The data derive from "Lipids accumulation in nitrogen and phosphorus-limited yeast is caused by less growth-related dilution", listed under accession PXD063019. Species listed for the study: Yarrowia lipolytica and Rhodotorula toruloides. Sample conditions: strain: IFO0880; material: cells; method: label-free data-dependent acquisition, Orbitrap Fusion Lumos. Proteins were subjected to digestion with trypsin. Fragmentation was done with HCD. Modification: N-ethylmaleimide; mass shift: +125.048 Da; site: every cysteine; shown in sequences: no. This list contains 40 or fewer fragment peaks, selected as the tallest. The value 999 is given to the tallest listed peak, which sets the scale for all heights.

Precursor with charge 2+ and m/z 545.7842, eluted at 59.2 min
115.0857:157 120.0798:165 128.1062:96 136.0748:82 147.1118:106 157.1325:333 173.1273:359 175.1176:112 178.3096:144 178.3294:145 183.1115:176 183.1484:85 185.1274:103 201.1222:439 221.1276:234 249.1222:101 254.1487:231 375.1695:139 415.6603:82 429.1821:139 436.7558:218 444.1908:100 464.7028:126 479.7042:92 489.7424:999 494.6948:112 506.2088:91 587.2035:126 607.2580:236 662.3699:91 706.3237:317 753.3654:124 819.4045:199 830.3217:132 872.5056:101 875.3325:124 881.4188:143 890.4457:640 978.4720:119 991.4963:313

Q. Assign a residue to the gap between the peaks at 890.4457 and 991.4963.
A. It works out to 101.0506, which fits threonine (T) (residue mass 101.0477).

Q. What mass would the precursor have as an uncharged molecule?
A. (m/z − 1.00728) × 2 = 1089.554 Da.

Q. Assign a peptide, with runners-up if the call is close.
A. VTALVTMCK (confident, 99%)

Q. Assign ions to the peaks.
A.
m/z 147.1118: y1+
m/z 157.1325: int. AL-CO
m/z 173.1273: a2+
m/z 183.1115: b2-H2O+
m/z 185.1274: int. AL
m/z 201.1222: b2+
m/z 254.1487: b3-H2O+
m/z 375.1695: y2+
m/z 506.2088: y3+
m/z 607.2580: y4+
m/z 706.3237: y5+
m/z 819.4045: y6+
m/z 890.4457: y7+
m/z 991.4963: y8+